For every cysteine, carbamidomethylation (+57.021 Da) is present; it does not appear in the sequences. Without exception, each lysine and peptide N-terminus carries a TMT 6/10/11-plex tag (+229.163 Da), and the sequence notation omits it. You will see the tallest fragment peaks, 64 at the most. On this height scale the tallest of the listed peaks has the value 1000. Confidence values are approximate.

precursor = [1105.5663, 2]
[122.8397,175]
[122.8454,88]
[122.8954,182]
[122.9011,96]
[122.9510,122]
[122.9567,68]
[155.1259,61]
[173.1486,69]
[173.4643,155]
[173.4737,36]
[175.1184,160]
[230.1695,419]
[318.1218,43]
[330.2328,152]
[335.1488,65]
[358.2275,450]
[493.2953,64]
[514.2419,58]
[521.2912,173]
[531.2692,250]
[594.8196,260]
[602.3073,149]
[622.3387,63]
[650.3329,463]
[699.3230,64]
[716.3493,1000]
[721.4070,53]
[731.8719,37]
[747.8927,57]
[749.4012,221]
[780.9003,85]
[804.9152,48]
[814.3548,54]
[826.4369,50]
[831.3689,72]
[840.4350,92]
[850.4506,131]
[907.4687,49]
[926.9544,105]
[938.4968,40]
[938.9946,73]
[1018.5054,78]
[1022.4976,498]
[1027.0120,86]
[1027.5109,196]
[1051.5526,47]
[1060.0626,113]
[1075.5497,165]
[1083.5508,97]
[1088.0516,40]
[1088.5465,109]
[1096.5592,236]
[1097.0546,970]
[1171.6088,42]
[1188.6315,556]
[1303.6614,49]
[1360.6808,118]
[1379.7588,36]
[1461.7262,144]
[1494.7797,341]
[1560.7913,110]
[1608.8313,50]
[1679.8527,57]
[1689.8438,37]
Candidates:
* QYEVTGDKDNAPVCR (confidence 0.99)
Mods: only the fixed ones
Chemical formula: C88[13C]8H154N24[15N]2O31S
Calculated mass: 2209.1203 Da
Precursor mass error: -1.0 ppm
Backbone bonds with an ion: 13 of 14
Protein: Putative curved DNA-binding protein (CTHT_0023380, G0S4S7)
Species: Chaetomium thermophilum
Stretches of unproven order: P12-V13
Assigned peaks:
175.1184 → y1
335.1488 → y2
531.2692 → y4
602.3073 → y5
716.3493 → y6
831.3689 → y7
1188.6315 → y8
594.8196 → y8++
1303.6614 → y9
1360.6808 → y10
1461.7262 → y11
1560.7913 → y12
780.9003 → y12++
1689.8438 → y13
926.9544 → y14++
358.2275 → b1
521.2912 → b2
650.3329 → b3
749.4012 → b4
850.4506 → b5
907.4687 → b6
1022.4976 → b7
1379.7588 → b8
1494.7797 → b9
747.8927 → b9++
1608.8313 → b10
804.9152 → b10++
1679.8527 → b11
840.4350 → b11++
938.4968 → b13++
1018.5054 → b14++
318.1218 → y2-NH3
514.2419 → y4-NH3
699.3230 → y6-NH3
814.3548 → y7-NH3
1171.6088 → y8-NH3
330.2328 → a1
493.2953 → a2
622.3387 → a3
721.4070 → a4
1096.5592 → parent-H2O++
1097.0546 → parent-NH3++
230.1695 → intact tag
938.9946 → b13++ 13C

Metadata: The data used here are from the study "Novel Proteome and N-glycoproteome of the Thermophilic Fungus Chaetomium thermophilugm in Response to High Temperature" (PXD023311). Biological source: Thermochaetoides thermophila. Experimental condition: strain: CGMCC 3.17990; material: mycelium; medium: CCM medium; time: 3 days growth; temperature: 30, 50 and 55 °C mixed in one TMT set; fraction: 10. Proteolysis: trypsin. Recorded with HCD fragmentation (instrument: Q Exactive Plus).